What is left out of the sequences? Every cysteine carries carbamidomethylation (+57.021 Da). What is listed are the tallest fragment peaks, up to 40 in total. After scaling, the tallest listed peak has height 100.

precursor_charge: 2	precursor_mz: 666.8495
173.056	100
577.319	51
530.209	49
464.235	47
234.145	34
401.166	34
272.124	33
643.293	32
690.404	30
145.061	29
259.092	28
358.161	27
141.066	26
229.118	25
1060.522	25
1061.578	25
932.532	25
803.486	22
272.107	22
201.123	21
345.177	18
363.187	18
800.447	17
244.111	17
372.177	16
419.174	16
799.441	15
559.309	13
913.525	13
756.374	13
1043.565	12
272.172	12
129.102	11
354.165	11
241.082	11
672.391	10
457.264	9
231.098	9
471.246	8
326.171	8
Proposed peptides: {"(carb)-EVEELILTESK": "very high, 99%"}
Modified residues: carbamylation on the N-terminus
Chemical formula: C57H97N13O23
Calculated monoisotopic mass: 1331.6820 Da
Error: +1.8 ppm
Matched intensity: 82%
Protein match: Apoptosis inhibitor 5 (API5, Q9BZZ5)
Location: 170-180
Organism: Homo sapiens
Observed mass: 1331.684 Da
Order not fixed by the main ion series: S10-K11
Peak annotations:
- 234.145: y(2) +SK
- 363.187: y(3) +E
- 464.235: y(4) +T
- 577.319: y(5) +L
- 690.404: y(6) +I
- 803.486: y(7) +L
- 932.532: y(8) +E
- 1061.578: y(9) +E
- 173.056: b(1) +(carb)-E
- 272.124: b(2) +V
- 401.166: b(3) +E
- 530.209: b(4) +E
- 643.293: b(5) +L
- 756.374: b(6) +I
- 129.102: y(1)-H2O
- 345.177: y(3)-H2O
- 559.309: y(5)-H2O
- 672.391: y(6)-H2O
- 1043.565: y(9)-H2O
- 145.061: a(1)
- 201.123: internal VE-CO
- 229.118: internal VE
- 231.098: internal TE
- 241.082: internal EE-H2O
- 259.092: internal EE
- 354.165: internal EEL-H2O
- 358.161: internal VEE
- 372.177: internal EEL
- 457.264: internal ILTE
- 471.246: internal VEEL

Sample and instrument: The sample was sourced from Homo sapiens. Sample conditions: clinical group: histologically normal; time: adult; material: CD4+ T cells; extract: basic reversed-phase peptide fractionation; method: basic reversed-phase fractionation, LTQ Orbitrap Elite; fraction: 22. The enzyme used for digestion was trypsin. Peptide fragmentation: HCD.